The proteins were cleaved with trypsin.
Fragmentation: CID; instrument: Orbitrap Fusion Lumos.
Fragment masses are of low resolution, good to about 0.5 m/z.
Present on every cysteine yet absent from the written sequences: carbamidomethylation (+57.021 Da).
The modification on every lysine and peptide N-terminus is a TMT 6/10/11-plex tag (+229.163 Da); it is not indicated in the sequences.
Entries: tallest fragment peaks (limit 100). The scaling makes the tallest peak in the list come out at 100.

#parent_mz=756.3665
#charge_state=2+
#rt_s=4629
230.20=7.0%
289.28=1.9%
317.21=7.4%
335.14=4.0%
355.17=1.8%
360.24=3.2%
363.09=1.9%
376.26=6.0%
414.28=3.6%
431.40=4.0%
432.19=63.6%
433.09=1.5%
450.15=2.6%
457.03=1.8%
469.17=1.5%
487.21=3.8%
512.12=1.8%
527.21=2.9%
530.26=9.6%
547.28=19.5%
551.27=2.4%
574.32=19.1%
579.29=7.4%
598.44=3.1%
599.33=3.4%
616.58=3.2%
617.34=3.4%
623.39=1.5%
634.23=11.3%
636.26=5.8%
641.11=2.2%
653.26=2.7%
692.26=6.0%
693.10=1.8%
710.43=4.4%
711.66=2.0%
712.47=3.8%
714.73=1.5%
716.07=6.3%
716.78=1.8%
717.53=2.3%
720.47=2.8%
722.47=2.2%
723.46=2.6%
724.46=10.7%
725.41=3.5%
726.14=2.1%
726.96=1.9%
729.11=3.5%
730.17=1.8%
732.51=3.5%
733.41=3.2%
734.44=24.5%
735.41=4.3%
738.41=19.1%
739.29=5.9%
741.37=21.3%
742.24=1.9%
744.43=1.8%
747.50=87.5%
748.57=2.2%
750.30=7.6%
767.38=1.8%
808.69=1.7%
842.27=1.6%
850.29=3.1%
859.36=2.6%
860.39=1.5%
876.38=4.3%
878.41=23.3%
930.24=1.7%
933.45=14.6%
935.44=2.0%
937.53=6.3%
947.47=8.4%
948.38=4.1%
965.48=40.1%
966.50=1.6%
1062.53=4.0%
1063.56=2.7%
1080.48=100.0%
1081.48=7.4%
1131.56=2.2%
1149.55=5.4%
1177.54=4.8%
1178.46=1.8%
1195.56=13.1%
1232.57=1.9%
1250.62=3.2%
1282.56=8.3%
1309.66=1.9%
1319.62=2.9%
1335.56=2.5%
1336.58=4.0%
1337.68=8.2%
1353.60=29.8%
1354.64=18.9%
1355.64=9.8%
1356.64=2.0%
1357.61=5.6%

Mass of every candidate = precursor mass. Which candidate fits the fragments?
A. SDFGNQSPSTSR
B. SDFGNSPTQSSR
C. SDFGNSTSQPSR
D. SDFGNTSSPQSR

The answer is A, SDFGNQSPSTSR.

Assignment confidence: 99%
Matched peaks:
y10	1080.48
parent-H2O^2+	747.50
b2	432.19
b7	965.48
b6	878.41
y5	547.28
y9	933.45
y11	1195.56
y6	634.23
y5-NH3	530.26
b7-H2O	947.47
b11	1337.68
b5	750.30
b3	579.29
y10 13C	1081.48
b1	317.21
b4	636.26
b9	1149.55
y11-H2O	1177.54
y8	876.38
b2-H2O	414.28
y6-NH3	617.34
b10	1250.62
y11^2+	598.44
b11-H2O	1319.62
y8-NH3	859.36
y4	450.15
a3	551.27
b9-H2O	1131.56
b7 13C	966.50
b2 13C	433.09